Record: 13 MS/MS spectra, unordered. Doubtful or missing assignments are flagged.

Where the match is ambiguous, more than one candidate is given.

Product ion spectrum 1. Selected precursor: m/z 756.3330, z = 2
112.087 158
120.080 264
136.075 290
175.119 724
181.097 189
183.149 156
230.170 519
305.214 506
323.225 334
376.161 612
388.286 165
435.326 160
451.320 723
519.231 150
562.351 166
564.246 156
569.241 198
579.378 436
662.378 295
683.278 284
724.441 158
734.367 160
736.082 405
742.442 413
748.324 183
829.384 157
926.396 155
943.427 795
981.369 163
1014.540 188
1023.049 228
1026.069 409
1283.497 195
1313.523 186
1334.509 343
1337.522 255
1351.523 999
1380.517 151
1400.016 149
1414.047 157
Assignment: [+304.2071]-C[+45.9877]DNFTTSW[+31.9898]R, about even, 40%
Precursor neutral mass: 1510.651 Da
Interpreted peaks: 112.087 -> imm(R-NH3) | 120.080 -> imm(F) | 175.119 -> y1 | 305.214 -> tag ion | 376.161 -> y2-NH3 | 564.246 -> y4-NH3 | 569.241 -> b2 | 683.278 -> b3 | 829.384 -> y6 | 926.396 -> y7-NH3 | 943.427 -> y7

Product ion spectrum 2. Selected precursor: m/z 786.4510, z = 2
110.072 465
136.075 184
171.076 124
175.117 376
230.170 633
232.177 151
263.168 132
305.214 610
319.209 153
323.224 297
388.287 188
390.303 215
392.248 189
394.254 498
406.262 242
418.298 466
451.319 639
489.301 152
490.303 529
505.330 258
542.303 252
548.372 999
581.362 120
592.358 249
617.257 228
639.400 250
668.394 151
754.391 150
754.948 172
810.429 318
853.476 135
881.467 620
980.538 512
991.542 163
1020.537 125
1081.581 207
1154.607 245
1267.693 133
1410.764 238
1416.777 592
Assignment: (+304.21)-LYSTYSTK(+304.21) selected as M+1, almost certain, 98%
Elemental formula: C60[13C]14H117N11[15N]4O21
Monoisotopic mass: 1569.8900 Da
Explained intensity: 21%
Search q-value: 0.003
Precursor neutral mass: 1570.887 Da (M+1 peak)
Order taken from the database: T4-Y5, S6-T7
Interpreted peaks: 136.075 -> imm(Y) | 305.214 -> tag ion | 390.303 -> a1 | 418.298 -> b1 | 451.319 -> y1 | 581.362 -> b2 | 639.400 -> y3 | 668.394 -> b3

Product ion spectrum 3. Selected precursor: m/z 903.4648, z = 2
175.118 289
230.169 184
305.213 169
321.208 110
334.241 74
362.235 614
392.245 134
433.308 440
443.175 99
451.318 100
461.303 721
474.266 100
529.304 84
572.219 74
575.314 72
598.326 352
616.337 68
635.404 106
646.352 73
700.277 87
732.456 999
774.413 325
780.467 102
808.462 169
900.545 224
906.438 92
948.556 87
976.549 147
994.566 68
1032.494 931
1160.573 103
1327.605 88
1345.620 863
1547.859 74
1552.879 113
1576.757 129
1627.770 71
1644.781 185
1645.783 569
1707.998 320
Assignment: (+304.21)-GVPTDEEQATGLER, almost certain, 99%
Elemental formula: C69[13C]7H125N19[15N]2O29
Monoisotopic mass: 1804.9128 Da
Explained intensity: 53%
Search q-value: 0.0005
Precursor neutral mass: 1804.915 Da
Order taken from the database: P3-D5, G11-E13
Interpreted peaks: 175.118 -> y1 | 305.213 -> tag ion | 334.241 -> a1 | 362.235 -> b1 | 433.308 -> a2 | 443.175 -> internal PTDE | 461.303 -> b2 | 474.266 -> y4 | 572.219 -> internal PTDEE | 575.314 -> y5 | 646.352 -> y6 | 700.277 -> internal PTDEEQ | 774.413 -> y7 | 1032.494 -> y9 | 1160.573 -> b8 | 1327.605 -> y12-H2O | 1345.620 -> y12

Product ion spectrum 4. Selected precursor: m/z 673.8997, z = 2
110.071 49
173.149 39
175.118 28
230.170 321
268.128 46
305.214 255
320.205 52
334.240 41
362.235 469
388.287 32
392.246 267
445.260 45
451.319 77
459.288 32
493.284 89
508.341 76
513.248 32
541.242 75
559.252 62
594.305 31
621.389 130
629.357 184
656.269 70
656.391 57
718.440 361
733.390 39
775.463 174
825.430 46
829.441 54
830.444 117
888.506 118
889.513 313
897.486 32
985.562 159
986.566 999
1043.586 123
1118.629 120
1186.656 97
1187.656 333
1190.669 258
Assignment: (+304.21)-GPP(+15.99)GPP(+15.99)GK(+304.21), more likely than not, 75%
Precursor neutral mass: 1345.785 Da
Interpreted peaks: 268.128 -> internal PP(+15.99)G | 305.214 -> tag ion | 334.240 -> a1 | 362.235 -> b1 | 451.319 -> y1 | 459.288 -> b2 | 493.284 -> y7²⁺ | 508.341 -> y2 | 621.389 -> y3 | 629.357 -> b4 | 718.440 -> y4 | 775.463 -> y5 | 888.506 -> y6 | 985.562 -> y7

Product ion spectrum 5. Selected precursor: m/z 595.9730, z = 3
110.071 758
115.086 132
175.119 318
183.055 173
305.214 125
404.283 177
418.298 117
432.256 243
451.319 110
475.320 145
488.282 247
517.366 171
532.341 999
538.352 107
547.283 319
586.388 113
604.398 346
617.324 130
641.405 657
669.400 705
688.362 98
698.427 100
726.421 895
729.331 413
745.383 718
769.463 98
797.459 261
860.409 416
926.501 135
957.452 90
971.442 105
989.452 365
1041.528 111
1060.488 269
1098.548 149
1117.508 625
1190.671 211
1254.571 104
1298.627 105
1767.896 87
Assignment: (+304.21)-IGGHGAEDGAEALER, more likely than not, 75%
Precursor neutral mass: 1784.897 Da
Interpreted peaks: 110.071 -> imm(H) | 175.119 -> y1 | 305.214 -> tag ion | 418.298 -> b1 | 475.320 -> b2 | 488.282 -> y4 | 532.341 -> b3 | 617.324 -> y5 | 641.405 -> a4 | 669.400 -> b4 | 688.362 -> y6 | 698.427 -> a5 | 726.421 -> b5 | 745.383 -> y7 | 769.463 -> a6 | 797.459 -> b6 | 860.409 -> y8 | 926.501 -> b7 | 971.442 -> y9-H2O | 989.452 -> y9 | 1041.528 -> b8 | 1060.488 -> y10 | 1098.548 -> b9 | 1117.508 -> y11 | 1254.571 -> y12 | 1298.627 -> b11

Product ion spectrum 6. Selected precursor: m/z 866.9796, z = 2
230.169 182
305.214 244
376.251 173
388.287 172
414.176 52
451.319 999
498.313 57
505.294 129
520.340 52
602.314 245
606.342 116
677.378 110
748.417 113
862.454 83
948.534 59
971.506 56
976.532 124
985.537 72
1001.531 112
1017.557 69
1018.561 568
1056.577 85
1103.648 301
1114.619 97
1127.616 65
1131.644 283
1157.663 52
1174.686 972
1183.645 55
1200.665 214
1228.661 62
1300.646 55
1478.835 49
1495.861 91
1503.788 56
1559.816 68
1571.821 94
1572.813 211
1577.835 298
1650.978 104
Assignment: [+304.2071]-AETAANRIC[+47.9847]K[+304.2071], about even, 40%
Precursor neutral mass: 1731.945 Da
Interpreted peaks: 305.214 -> tag ion | 376.251 -> b1 | 451.319 -> y1 | 505.294 -> b2 | 602.314 -> y2 | 606.342 -> b3 | 677.378 -> b4 | 748.417 -> b5 | 862.454 -> b6 | 985.537 -> y5 | 1001.531 -> b7-NH3 | 1018.561 -> b7 | 1056.577 -> y6 | 1103.648 -> a8 | 1114.619 -> b8-NH3 | 1127.616 -> y7 | 1131.644 -> b8 | 1228.661 -> y8

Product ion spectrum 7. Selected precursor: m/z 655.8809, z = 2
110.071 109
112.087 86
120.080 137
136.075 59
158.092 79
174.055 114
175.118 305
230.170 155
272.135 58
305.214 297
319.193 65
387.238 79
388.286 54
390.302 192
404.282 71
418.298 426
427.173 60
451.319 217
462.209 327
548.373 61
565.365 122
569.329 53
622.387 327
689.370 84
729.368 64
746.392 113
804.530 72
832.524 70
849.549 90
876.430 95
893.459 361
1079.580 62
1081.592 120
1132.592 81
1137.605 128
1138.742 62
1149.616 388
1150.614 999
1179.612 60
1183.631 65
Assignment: (+304.21)-IFGPIW(+3.99)NR, highly likely, 90%
Elemental formula: C56[13C]7H96N14[15N]2O14
Monoisotopic mass: 1309.7467 Da
Explained intensity: 50%
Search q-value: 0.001
Precursor neutral mass: 1309.747 Da
Order taken from the database: P4-I5, W6-N7
Interpreted peaks: 112.087 -> imm(R-NH3) | 120.080 -> imm(F) | 158.092 -> y1-NH3 | 175.118 -> y1 | 272.135 -> y2-NH3 | 305.214 -> tag ion | 390.302 -> a1 | 418.298 -> b1 | 462.209 -> y3-NH3 | 565.365 -> b2 | 622.387 -> b3 | 689.370 -> y5 | 729.368 -> y6-NH3 | 746.392 -> y6 | 804.530 -> a5 | 832.524 -> b5 | 876.430 -> y7-NH3 | 893.459 -> y7

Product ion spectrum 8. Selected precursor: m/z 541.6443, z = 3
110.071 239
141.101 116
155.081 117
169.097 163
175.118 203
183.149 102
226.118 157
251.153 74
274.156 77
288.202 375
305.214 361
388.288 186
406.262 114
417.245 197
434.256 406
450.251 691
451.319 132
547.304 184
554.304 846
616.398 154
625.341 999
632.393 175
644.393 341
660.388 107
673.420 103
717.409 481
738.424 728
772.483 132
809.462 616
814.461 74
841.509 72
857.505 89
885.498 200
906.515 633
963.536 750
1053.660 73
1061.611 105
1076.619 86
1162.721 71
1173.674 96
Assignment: (+304.21)-EP(+15.99)LGPALAHELR, more likely than not, 70%
Precursor neutral mass: 1621.911 Da
Interpreted peaks: 110.071 -> imm(H) | 141.101 -> internal PA-CO | 155.081 -> internal GP | 169.097 -> internal PA | 175.118 -> y1 | 226.118 -> internal GPA | 288.202 -> y2 | 305.214 -> tag ion | 406.262 -> a1 | 417.245 -> y3 | 434.256 -> b1 | 547.304 -> b2 | 554.304 -> y4 | 625.341 -> y5 | 632.393 -> a3 | 660.388 -> b3 | 717.409 -> b4 | 738.424 -> y6 | 809.462 -> y7 | 814.461 -> b5 | 857.505 -> a6 | 885.498 -> b6 | 906.515 -> y8 | 963.536 -> y9 | 1076.619 -> y10

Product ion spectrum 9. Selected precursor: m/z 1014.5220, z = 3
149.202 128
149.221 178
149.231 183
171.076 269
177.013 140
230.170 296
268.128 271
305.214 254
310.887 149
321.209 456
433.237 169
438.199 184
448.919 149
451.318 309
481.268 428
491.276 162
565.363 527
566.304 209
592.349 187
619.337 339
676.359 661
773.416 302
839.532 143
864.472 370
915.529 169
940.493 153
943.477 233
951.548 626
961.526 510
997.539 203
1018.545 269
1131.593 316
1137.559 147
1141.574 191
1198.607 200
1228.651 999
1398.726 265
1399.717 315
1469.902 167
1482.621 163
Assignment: (+304.21)-GEQGPP(+15.99)GPTGFQGLP(+15.99)GPP(+15.99)GPP(+15.99)GEGGK(+304.21), more likely than not, 70%
Precursor neutral mass: 3040.544 Da
Interpreted peaks: 171.076 -> internal P(+15.99)G | 268.128 -> internal GPP(+15.99) | 305.214 -> tag ion | 438.199 -> internal P(+15.99)GPP(+15.99)G | 451.318 -> y1 | 481.268 -> y7²⁺ | 491.276 -> b2 | 565.363 -> y3 | 566.304 -> y9²⁺ | 619.337 -> b3 | 676.359 -> b4 | 773.416 -> b5 | 864.472 -> y6 | 943.477 -> b7 | 961.526 -> y7 | 1018.545 -> y8 | 1131.593 -> y9 | 1141.574 -> b9 | 1198.607 -> b10 | 1228.651 -> y10 | 1398.726 -> y12

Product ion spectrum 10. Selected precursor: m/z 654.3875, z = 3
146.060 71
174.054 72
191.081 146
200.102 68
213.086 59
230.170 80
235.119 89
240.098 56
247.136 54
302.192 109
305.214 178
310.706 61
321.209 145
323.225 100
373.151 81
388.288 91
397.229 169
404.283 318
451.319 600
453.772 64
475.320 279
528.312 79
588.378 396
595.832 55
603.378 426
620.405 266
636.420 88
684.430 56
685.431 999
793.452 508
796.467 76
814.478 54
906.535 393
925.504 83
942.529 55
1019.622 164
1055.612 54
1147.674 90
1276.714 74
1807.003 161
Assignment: (+304.21)-VAQW(+3.99)LIQEPHK(+304.21), highly likely, 90%
Elemental formula: C78[13C]14H147N19[15N]4O23
Monoisotopic mass: 1960.1391 Da
Explained intensity: 72%
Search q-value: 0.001
Precursor neutral mass: 1960.141 Da
Order taken from the database: none
Interpreted peaks: 200.102 -> internal AQ | 235.119 -> internal PH | 305.214 -> tag ion | 404.283 -> b1 | 451.319 -> y1 | 475.320 -> b2 | 528.312 -> y6²⁺ | 588.378 -> y2 | 603.378 -> b3 | 685.431 -> y3 | 793.452 -> b4 | 796.467 -> y4-H2O | 814.478 -> y4 | 906.535 -> b5 | 925.504 -> y5-NH3 | 942.529 -> y5 | 1019.622 -> b6 | 1055.612 -> y6 | 1147.674 -> b7 | 1276.714 -> b8

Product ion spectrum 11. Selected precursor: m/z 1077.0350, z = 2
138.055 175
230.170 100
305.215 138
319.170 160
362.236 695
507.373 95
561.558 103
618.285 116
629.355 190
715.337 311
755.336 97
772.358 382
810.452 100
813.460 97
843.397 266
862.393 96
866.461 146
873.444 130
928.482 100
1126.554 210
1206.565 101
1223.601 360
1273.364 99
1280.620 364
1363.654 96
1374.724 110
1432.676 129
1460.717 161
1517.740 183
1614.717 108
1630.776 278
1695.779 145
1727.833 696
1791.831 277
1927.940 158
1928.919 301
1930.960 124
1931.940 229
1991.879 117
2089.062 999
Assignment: (+304.21)-GPP(+15.99)GPM(+15.99)GPP(+15.99)GLAGPP(+15.99)GESGR, about even, 45%; or (+304.21)-GPP(+15.99)GP(+15.99)MGPP(+15.99)GLAGPP(+15.99)GESGR, less likely, 25%
The peaks do not settle the modification site.
Precursor neutral mass: 2152.055 Da
Interpreted peaks, taking the likeliest candidate: 305.215 -> tag ion | 319.170 -> y3 | 362.236 -> b1 | 618.285 -> y6 | 629.355 -> b4 | 715.337 -> y7 | 755.336 -> y8-NH3 | 772.358 -> y8 | 843.397 -> y9 | 873.444 -> b6 | 1126.554 -> y12 | 1206.565 -> y13-NH3 | 1223.601 -> y13 | 1280.620 -> y14 | 1363.654 -> y15-CH4SO | 1374.724 -> b13-CH4SO | 1460.717 -> y16-CH4SO | 1517.740 -> y17-CH4SO | 1630.776 -> y18-CH4SO | 1727.833 -> y19-CH4SO | 1791.831 -> y19

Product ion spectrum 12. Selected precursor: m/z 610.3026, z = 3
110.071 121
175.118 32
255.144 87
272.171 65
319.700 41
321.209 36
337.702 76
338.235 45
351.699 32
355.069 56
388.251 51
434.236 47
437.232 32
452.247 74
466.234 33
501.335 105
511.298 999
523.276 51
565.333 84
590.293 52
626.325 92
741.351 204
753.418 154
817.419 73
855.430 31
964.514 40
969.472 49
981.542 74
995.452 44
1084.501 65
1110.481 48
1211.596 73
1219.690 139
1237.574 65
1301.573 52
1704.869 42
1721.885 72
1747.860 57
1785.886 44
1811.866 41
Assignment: (+304.21)-M(+15.99)LHDN(+0.98)RDDPAAPR, highly likely, 90%
Elemental formula: C69[13C]7H122N22[15N]2O26S
Monoisotopic mass: 1827.8858 Da
Explained intensity: 63%
Precursor neutral mass: 1827.886 Da
Order taken from the database: N5-R6, P9-A11
Interpreted peaks: 110.071 -> imm(H) | 175.118 -> y1 | 255.144 -> y2-NH3 | 272.171 -> y2 | 351.699 -> b3²⁺ | 452.247 -> b1 | 501.335 -> b2-CH4SO | 511.298 -> y5 | 565.333 -> b2 | 626.325 -> y6 | 741.351 -> y7 | 753.418 -> b4-CH4SO | 817.419 -> b4 | 995.452 -> y9-NH3 | 1110.481 -> y10-NH3 | 1301.573 -> b8-NH3

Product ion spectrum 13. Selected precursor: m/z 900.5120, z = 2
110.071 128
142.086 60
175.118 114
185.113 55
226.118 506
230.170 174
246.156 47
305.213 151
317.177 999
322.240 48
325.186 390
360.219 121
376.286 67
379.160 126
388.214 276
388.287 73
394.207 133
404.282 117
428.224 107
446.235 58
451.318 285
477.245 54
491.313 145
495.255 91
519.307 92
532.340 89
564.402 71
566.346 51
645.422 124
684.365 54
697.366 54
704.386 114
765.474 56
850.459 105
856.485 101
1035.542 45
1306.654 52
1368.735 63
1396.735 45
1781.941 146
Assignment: (+304.21)-VDLW(+31.99)NASNLK(+304.21), highly likely, 90%
Elemental formula: C68[13C]14H132N16[15N]4O24
Monoisotopic mass: 1799.0074 Da
Explained intensity: 21%
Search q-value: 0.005
Precursor neutral mass: 1799.009 Da
Order taken from the database: L3-W4, N5-A6, S7-N8
Interpreted peaks: 305.213 -> tag ion | 376.286 -> a1 | 404.282 -> b1 | 451.318 -> y1 | 491.313 -> a2 | 519.307 -> b2 | 564.402 -> y2 | 765.474 -> y4 | 850.459 -> b4 | 1035.542 -> b6 | 1396.735 -> y9

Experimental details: Material from Mus musculus was analysed. Digestion of the proteins employed trypsin. The data come from Orbitrap Fusion Lumos.